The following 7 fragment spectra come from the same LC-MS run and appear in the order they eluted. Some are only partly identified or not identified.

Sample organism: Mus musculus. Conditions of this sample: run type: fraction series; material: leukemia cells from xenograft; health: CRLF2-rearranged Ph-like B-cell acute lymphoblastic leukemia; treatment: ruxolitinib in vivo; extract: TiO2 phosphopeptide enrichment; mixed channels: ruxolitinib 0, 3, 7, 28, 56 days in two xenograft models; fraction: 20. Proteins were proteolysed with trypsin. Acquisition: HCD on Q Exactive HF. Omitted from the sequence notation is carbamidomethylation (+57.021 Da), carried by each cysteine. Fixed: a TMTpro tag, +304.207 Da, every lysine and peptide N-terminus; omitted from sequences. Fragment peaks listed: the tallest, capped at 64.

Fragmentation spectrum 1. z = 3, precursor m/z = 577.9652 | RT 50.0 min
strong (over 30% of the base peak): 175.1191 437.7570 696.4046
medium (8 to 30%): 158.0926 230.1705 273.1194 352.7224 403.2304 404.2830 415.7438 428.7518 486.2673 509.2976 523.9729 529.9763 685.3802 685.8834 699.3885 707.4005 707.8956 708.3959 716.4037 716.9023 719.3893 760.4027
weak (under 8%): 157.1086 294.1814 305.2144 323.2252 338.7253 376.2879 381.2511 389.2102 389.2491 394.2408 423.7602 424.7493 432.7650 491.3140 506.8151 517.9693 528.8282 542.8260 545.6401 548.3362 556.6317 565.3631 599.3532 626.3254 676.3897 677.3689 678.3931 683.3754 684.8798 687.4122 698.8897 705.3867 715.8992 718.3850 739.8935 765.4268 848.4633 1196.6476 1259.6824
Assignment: VSGRTS(+79.97)PLM(+15.99)LDR (50%) / VSGRT(+79.97)SPLM(+15.99)LDR (50%)
The doubt is over which residue is modified.
From protein: Serine/arginine repetitive matrix protein 2 (Srrm2, Q8BTI8)
Location: 2346-2357
Organism: Mus musculus
Peak assignments under the best match: 175.1191 y1, 403.2304 y3, 760.4027 y6, 404.2830 b1, 491.3140 b2, 548.3362 b3, 352.7224 b4²⁺, 157.1086 y1-H2O, 158.0926 y1-NH3, 273.1194 y2-NH3, 486.2673 y4-CH4SO, 599.3532 y5-CH4SO, 696.4046 y6-CH4SO, 687.4122 b4-NH3, 394.2408 b5-H2O²⁺, 437.7570 b6-H3PO4²⁺, 542.8260 b8-H3PO4²⁺, 376.2879 a1, 556.6317 precursor-CH4SO³⁺, 305.2144 whole tag

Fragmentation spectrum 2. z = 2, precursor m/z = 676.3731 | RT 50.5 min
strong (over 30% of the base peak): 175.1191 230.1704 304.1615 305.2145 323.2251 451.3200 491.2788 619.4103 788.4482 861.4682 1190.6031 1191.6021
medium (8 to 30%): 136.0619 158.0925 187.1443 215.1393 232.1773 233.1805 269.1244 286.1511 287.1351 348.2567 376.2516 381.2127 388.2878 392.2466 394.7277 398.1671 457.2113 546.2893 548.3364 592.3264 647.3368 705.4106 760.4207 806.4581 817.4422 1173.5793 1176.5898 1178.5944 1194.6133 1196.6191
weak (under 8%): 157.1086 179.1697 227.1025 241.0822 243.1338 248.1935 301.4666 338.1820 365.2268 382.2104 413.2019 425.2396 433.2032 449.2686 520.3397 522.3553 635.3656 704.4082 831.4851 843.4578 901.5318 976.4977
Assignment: ADTLTLEER (99%)
Formula: C51[13C]7H99N13[15N]2O21
Monoisotopic mass: 1350.7315 Da
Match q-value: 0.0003
From protein: Septin-9 (Septin9, Q80UG5)
Location: 444-452
Organism: Mus musculus
Peak assignments: 175.1191 y1, 304.1615 y2, 433.2032 y3, 546.2893 y4, 647.3368 y5, 760.4207 y6, 861.4682 y7, 976.4977 y8, 376.2516 b1, 491.2788 b2, 592.3264 b3, 705.4106 b4, 806.4581 b5, 157.1086 y1-H2O, 158.0925 y1-NH3, 286.1511 y2-H2O, 287.1351 y2-NH3, 843.4578 y7-H2O, 788.4482 b5-H2O, 901.5318 b6-H2O, 348.2567 a1, 187.1443 int. TL-CO, 215.1393 int. TL, 243.1338 int. LE, 305.2145 whole tag

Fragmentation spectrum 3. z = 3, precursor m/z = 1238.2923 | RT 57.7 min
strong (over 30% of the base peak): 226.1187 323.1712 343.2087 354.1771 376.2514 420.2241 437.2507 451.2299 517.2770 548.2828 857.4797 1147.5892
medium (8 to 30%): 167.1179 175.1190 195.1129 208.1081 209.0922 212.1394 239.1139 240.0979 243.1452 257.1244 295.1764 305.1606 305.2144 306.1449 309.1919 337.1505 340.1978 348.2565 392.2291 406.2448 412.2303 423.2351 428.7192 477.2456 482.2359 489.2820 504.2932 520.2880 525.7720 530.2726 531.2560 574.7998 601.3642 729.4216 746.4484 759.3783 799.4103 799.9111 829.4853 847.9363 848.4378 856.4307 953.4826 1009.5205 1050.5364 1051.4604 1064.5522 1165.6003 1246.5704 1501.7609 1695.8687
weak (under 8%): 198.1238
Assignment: APQQQPPPQQPPPPQPPPQQPPPPPSYS(+79.97)PAR (90%)
Formula: C160[13C]7H252N43[15N]2O49P
Monoisotopic mass: 3711.8524 Da
From protein: Heterogeneous nuclear ribonucleoprotein U-like protein 1 (Hnrnpul1, Q8VDM6)
Location: 694-724
Organism: Mus musculus
Peak assignments: 175.1190 y1, 343.2087 y3, 1051.4604 y9, 376.2514 b1, 601.3642 b3, 729.4216 b4, 857.4797 b5, 412.2303 y4-H3PO4, 759.3783 y7-H3PO4, 856.4307 y8-H3PO4, 428.7192 y8-H3PO4²⁺, 953.4826 y9-H3PO4, 477.2456 y9-H3PO4²⁺, 1050.5364 y10-H3PO4, 525.7720 y10-H3PO4²⁺, 1147.5892 y11-H3PO4, 799.4103 y15-H3PO4²⁺, 847.9363 y16-H3PO4²⁺, 348.2565 a1, 829.4853 a5, 323.1712 int. QPP, 354.1771 int. PQQ, 420.2241 int. QPPP, 451.2299 int. QQPP, 482.2359 int. PQQQ, 517.2770 int. PPPPQ, 548.2828 int. PPPQQ, 305.2144 whole tag, 799.9111 y15-H3PO4²⁺+i, 848.4378 y16-H3PO4²⁺+i

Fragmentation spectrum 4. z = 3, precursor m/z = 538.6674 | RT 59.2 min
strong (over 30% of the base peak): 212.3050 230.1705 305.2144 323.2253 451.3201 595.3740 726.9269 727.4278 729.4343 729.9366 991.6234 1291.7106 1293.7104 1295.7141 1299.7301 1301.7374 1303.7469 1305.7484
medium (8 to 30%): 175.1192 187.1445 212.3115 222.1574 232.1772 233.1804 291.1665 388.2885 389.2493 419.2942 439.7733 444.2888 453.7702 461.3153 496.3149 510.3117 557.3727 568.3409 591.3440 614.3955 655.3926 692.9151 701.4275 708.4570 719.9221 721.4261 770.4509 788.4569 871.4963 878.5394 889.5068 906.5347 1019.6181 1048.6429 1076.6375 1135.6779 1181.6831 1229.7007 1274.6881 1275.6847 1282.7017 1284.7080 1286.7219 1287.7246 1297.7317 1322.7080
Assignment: RLGSTTVGSK (90%)
Formula: C57[13C]14H126N16[15N]4O21
Monoisotopic mass: 1612.9757 Da
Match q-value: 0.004
From protein: Serine/threonine-protein kinase MARK1 (Mark1, Q8VHJ5)
Location: 460-469
Organism: Mus musculus
Peak assignments: 451.3201 y1, 595.3740 y3, 461.3153 b1, 1019.6181 b7, 510.3117 b7²⁺, 1076.6375 b8, 568.3409 y9-H2O²⁺, 557.3727 b2-NH3, 614.3955 b3-NH3, 701.4275 b4-NH3, 991.6234 a7, 1048.6429 a8, 305.2144 whole tag

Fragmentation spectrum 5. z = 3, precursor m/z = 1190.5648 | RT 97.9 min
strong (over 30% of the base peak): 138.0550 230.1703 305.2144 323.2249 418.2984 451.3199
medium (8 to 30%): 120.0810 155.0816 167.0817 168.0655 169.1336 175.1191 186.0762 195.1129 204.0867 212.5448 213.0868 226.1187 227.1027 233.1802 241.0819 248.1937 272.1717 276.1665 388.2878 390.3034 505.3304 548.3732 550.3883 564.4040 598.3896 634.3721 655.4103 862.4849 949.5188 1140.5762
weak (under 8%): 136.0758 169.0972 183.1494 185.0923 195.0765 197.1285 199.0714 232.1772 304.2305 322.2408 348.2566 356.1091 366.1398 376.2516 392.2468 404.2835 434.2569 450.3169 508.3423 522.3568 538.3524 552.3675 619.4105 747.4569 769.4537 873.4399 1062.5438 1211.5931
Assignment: ISELDSMMSESDNSKS(+79.97)PCNNGFK (45%) / ISELDSMMS(+79.97)ESDNSKSPCNNGFK (20%) / ISELDSMMSES(+79.97)DNSKSPCNNGFK (20%) / ISELDSMMSESDNS(+79.97)KSPCNNGFK (15%)
The doubt is over which residue is modified.
From protein: ORC ubiquitin ligase 1 (Obi1, Q8K2Y0)
Location: 534-556
Organism: Mus musculus
Peak assignments under the best match: 451.3199 y1, 598.3896 y2, 655.4103 y3, 769.4537 y4, 1140.5762 y7, 418.2984 b1, 505.3304 b2, 634.3721 b3, 747.4569 b4, 862.4849 b5, 949.5188 b6, 1211.5931 b8, 1062.5438 b7-H2O, 390.3034 a1, 120.0810 Imm-F, 305.2144 whole tag

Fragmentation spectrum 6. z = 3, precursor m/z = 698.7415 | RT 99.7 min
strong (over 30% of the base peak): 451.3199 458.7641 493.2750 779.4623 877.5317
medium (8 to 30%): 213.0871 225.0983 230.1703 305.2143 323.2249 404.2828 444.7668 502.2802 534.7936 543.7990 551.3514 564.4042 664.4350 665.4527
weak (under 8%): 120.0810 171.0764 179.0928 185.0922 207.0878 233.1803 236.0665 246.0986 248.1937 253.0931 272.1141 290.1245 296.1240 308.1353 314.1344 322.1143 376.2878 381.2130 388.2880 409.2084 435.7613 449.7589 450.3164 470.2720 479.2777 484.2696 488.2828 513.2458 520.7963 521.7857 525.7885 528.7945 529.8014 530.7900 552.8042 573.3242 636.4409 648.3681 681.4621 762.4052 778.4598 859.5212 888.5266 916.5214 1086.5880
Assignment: VFLDHSTLPDTLK (99%)
Formula: C84[13C]14H158N18[15N]4O27
Monoisotopic mass: 2093.2018 Da
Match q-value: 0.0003
From protein: Integrin beta-2 (Itgb2, P11835)
Location: 368-380
Organism: Mus musculus
Peak assignments: 451.3199 y1, 564.4042 y2, 665.4527 y3, 877.5317 y5, 404.2828 b1, 551.3514 b2, 664.4350 b3, 779.4623 b4, 916.5214 b5, 458.7641 b5²⁺, 502.2802 b6²⁺, 552.8042 b7²⁺, 859.5212 y5-H2O, 449.7589 b5-H2O²⁺, 493.2750 b6-H2O²⁺, 1086.5880 b7-H2O, 543.7990 b7-H2O²⁺, 376.2878 a1, 636.4409 a3, 888.5266 a5, 185.0922 int. PD-CO, 207.0878 int. HS-H2O, 213.0871 int. PD, 225.0983 int. HS, 253.0931 int. DH, 296.1240 int. PDT-H2O, 314.1344 int. PDT, 513.2458 int. FLDH, 120.0810 Imm-F, 305.2143 whole tag

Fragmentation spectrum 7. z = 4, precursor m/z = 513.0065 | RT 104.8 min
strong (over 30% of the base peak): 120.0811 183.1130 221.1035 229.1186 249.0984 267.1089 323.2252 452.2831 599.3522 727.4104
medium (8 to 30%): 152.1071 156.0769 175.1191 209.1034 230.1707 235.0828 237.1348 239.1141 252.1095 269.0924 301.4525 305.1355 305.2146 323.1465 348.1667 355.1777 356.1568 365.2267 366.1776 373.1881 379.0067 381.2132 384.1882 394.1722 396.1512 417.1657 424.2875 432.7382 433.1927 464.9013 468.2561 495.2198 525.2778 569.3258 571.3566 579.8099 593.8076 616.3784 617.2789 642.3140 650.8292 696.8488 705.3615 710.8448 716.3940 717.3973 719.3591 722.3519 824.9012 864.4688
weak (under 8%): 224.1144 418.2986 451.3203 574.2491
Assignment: FFQHANHNHVEHEV (99%)
Formula: C86[13C]7H130N26[15N]2O25
Monoisotopic mass: 2047.9937 Da
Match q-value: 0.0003
From protein: Ammonium transporter Rh type A (Rhag, Q9QUT0)
Location: 425-438
Organism: Mus musculus
Peak assignments: 384.1882 y3, 452.2831 b1, 599.3522 b2, 727.4104 b3, 864.4688 b4, 432.7382 b4²⁺, 468.2561 b5²⁺, 525.2778 b6²⁺, 593.8076 b7²⁺, 650.8292 b8²⁺, 719.3591 b9²⁺, 229.1186 y2-H2O, 366.1776 y3-H2O, 495.2198 y4-H2O, 642.3140 b8-NH3²⁺, 710.8448 b9-NH3²⁺, 824.9012 b11-NH3²⁺, 424.2875 a1, 571.3566 a2, 209.1034 int. HA, 224.1144 int. NH-CO, 237.1348 int. HV, 239.1141 int. EH-CO, 249.0984 int. EH-H2O, 252.1095 int. NH, 267.1089 int. EH, 323.1465 int. HAN, 396.1512 int. EHE, 120.0811 Imm-F, 305.2146 whole tag